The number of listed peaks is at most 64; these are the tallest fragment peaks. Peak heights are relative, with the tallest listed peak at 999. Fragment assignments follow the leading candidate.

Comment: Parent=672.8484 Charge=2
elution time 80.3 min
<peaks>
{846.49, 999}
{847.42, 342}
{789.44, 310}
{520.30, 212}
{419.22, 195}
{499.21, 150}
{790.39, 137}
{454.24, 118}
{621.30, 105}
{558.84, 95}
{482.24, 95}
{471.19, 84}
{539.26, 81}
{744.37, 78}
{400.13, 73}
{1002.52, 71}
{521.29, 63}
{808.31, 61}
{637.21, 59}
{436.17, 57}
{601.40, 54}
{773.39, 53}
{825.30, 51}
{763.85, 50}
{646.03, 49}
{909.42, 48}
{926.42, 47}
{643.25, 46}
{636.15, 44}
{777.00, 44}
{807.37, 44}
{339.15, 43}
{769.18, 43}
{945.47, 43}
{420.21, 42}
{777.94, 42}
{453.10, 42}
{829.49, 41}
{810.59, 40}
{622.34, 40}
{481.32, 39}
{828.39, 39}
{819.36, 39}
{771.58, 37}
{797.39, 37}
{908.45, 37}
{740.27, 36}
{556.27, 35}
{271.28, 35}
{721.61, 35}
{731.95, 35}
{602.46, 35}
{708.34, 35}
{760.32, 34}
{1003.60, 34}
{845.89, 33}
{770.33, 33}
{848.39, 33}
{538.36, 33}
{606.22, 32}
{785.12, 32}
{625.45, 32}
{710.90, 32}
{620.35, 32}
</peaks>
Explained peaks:
  419.22 y3
  520.30 y4
  621.30 y5
  789.44 y7
  846.49 y8
  945.47 y9
  1002.52 y10
  558.84 y11²⁺
  400.13 b4
  499.21 b5
  556.27 b6
  825.30 b9
  926.42 b10
  828.39 y8-H2O
  482.24 b5-NH3
  539.26 b6-NH3
  807.37 b9-H2O
  808.31 b9-NH3
  908.45 b10-H2O
  909.42 b10-NH3
  471.19 a5
  797.39 a9
  420.21 y3 M+1
  521.29 y4 M+1
  622.34 y5 M+1
  790.39 y7 M+1
  847.42 y8 M+1
  1003.60 y10 M+1
ID: DLNGVGPATTPRF
How sure: 99%
PTMs: none; Formula: C59H93N17O19; Calculated monoisotopic mass: 1343.6834 Da; Intensity explained: 70%; Cleavages seen: 8 of 12; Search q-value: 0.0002; Protein: 5-aminolevulinate synthase, mitochondrial (hem1, O14092); Residues: 120-132; Measured neutral mass: 1343.682 Da

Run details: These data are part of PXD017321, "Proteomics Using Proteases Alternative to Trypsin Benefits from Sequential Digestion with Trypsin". Derived from Schizosaccharomyces pombe OY26. MS instrument: LTQ Orbitrap Elite | fragmentation: CID. Fragments were measured at unit resolution, so match them within 0.5 m/z.